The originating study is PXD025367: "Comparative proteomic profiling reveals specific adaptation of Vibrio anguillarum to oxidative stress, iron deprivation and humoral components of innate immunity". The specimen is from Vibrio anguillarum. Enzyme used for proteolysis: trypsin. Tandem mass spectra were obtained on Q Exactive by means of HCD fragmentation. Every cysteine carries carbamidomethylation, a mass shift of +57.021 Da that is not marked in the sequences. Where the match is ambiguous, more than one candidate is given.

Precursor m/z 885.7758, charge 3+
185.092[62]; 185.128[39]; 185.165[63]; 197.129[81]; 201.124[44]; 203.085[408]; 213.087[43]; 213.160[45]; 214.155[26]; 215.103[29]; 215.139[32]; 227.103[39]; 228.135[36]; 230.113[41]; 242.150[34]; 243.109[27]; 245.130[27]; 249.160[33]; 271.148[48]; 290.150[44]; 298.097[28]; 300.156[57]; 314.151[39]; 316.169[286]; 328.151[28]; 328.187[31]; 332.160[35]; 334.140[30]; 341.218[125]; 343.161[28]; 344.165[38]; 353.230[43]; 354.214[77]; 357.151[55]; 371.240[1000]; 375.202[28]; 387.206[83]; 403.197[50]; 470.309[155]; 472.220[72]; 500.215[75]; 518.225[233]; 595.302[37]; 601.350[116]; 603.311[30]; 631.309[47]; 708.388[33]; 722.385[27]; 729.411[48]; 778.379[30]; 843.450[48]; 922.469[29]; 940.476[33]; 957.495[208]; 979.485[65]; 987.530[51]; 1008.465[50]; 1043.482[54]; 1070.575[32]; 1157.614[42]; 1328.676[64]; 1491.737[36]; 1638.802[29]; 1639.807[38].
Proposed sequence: AMIAPSFADIFYGNSINNQMVPVR
Certainty: 0.99
Also possible: none close
Molecular formula: C119H183N31O34S2 | Monoisotopic mass: 2654.2985 Da | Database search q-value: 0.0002 | From protein: 3-isopropylmalate dehydratase small subunit (leuD, A0AAW4ATA4) | Species: Vibrio anguillarum
Peak identities: {"185.09": "PS internal", "185.13": "IA internal", "197.13": "VP internal", "201.12": "SI internal", "203.09": "b2", "228.14": "IN internal", "243.11": "NQ internal", "245.13": "MI internal", "300.16": "ADI internal", "314.15": "PSF-H2O internal", "316.17": "b3", "332.16": "PSF internal", "334.14": "FAD internal", "353.23": "y3-H2O", "354.21": "y3-NH3", "357.15": "NNQ internal", "371.24": "y3", "387.21": "b4", "403.20": "APSF internal", "470.31": "y4", "518.23": "PSFAD internal", "601.35": "y5", "631.31": "PSFADI internal", "729.41": "y6", "843.45": "y7", "940.48": "y8-NH3", "957.50": "y8", "1070.58": "y9", "1157.61": "y10", "1328.68": "y12", "1491.74": "y13", "1638.80": "y14", "1639.81": "y14 iso1"}